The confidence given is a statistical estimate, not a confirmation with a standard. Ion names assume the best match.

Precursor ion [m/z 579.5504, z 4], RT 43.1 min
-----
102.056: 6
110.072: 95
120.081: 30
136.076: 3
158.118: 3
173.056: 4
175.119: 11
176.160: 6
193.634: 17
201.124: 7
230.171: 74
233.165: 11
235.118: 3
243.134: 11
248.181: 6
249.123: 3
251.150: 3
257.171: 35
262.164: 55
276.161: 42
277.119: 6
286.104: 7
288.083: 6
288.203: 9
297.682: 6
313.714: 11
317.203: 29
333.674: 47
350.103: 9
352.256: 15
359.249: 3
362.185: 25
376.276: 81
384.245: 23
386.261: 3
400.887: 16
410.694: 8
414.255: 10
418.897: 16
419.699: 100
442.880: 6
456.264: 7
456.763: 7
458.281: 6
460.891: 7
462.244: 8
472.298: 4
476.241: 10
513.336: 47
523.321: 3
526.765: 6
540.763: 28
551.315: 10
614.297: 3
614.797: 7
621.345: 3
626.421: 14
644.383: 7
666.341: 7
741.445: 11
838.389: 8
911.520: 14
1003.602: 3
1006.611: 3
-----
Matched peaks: Imm-E (102.06) | Imm-H (110.07) | Imm-F (120.08) | int. DG (173.06) | int. IS (201.12) | whole tag (230.17) | int. PH (235.12) | int. LE (243.13) | int. EF-CO (249.12) | int. LH (251.15) | y2^2 (257.17) | b3^2 (276.16) | int. EF (277.12) | int. DGD (288.08) | y3^2 (313.71) | b1 (317.20) | b4^2 (333.67) | int. SM(ox)D (350.10) | y1-NH3 (359.25) | b5^2 (362.19) | y1 (376.28) | a2 (386.26) | b6-H2O^2 (410.69) | b2 (414.26) | b6^2 (419.70) | b7^2 (476.24) | y2 (513.34) | a3 (523.32) | b8^2 (540.76) | b3 (551.32) | b9^2 (614.30) | y3 (626.42) | b4 (666.34) | y4 (741.45) | b6 (838.39) | y6-CH4SO (911.52)
Rank 1: (tmt)-SPHDGDLEFISM(ox)DLHK(tmt)
Estimated probability: 0.99
Not ruled out: n/a
Molecular formula: C96[13C]8H161N23[15N]2O32S
Precursor mass error: +2.4 ppm
Backbone bonds with an ion: 13 of 15
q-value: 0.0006
From protein: Serine/threonine-protein kinase VRK3 (Vrk3, Q8K3G5)
Position in protein: 327-342
Measured neutral mass: 2314.172 Da
Order taken from the database: I10-M12

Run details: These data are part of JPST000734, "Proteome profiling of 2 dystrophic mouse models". This sample is of Mus musculus origin. Conditions of this sample: strain: C57BL/6 background; material: tibialis anterior muscle; health: mixed: healthy and Duchenne muscular dystrophy models; time: 80 weeks of age; multiplexed genotypes: wild type, mdx, mdx52 (3 mice each); fraction: IEF fraction 56. The digest was prepared with trypsin. Acquired on Q Exactive with HCD.